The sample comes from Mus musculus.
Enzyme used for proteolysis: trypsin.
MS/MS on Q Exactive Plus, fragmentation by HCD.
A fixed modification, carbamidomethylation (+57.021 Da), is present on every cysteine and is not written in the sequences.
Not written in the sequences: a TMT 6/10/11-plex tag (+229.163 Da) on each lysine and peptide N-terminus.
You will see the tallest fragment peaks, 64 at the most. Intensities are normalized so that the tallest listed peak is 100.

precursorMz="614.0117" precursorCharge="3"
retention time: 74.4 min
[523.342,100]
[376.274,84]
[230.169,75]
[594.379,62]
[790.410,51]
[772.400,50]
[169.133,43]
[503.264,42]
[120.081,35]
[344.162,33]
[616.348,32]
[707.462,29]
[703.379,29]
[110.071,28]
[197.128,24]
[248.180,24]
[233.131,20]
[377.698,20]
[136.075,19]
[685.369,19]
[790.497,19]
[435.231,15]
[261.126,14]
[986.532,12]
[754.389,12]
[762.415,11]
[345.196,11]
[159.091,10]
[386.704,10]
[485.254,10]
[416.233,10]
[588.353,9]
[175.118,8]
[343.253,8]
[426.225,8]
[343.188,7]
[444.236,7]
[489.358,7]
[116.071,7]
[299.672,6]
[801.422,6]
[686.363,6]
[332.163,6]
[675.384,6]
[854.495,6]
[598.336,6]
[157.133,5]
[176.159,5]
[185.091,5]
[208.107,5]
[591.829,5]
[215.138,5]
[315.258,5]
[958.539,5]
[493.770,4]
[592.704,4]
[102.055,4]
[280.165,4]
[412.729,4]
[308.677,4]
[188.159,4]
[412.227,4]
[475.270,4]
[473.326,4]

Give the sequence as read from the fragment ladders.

The 3+ precursor ion, m/z 614.0117, has neutral mass 1839.013 Da.

y-ion ladder, read starting at the C-terminus, from H2O plus a proton (19.018):
y1 376.274: +357.256 = K(+229.16)
y2 523.342: +147.068 = F
y3 594.379: +71.037 = A
y4 707.462: +113.083 = L/I
y5 854.495: +147.033 = M(+15.99)
Going from the last y ion to the whole peptide (MH+): 985.53 = a gap, left open

b series from the N-terminal end, starting value H+ (1.007):
b1 345.196: +344.189 = D with the terminal +229.16
b2 416.233: +71.037 = A
b3 503.264: +87.031 = S
b4 616.348: +113.084 = L/I
b5 703.379: +87.031 = S
b6 790.410: +87.031 = S
b8 986.532: +196.122 = possibly P + V

From these steps alone: DASLSS(196.122 Da)M(ox)LAFK. Read L as L or I.

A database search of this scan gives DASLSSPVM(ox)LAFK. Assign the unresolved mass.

PV accounts for the 196.122 gap (calc. 196.121).
Its calculated mass is 1839.022 Da, and the precursor gives 1839.013.

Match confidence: very strong
Peak identities: y1 (376.274), y2 (523.342), y3 (594.379), y4 (707.462), y5 (854.495), b1 (345.196), b2 (416.233), b3 (503.264), b4 (616.348), b5 (703.379), b6 (790.410), b8 (986.532), y5-CH4SO (790.497), b3-H2O (485.254), b4-H2O (598.336), b5-H2O (685.369), b6-H2O (772.400), a3 (475.270), a4 (588.353), a5 (675.384), a6 (762.415), a8 (958.539), internal PV-CO (169.133), internal SP (185.091), internal PV (197.128), internal M(ox)L-CO (233.131), internal M(ox)L (261.126), internal M(ox)LA (332.163), internal PVM(ox) (344.162), Imm-F (120.081), whole tag (230.169)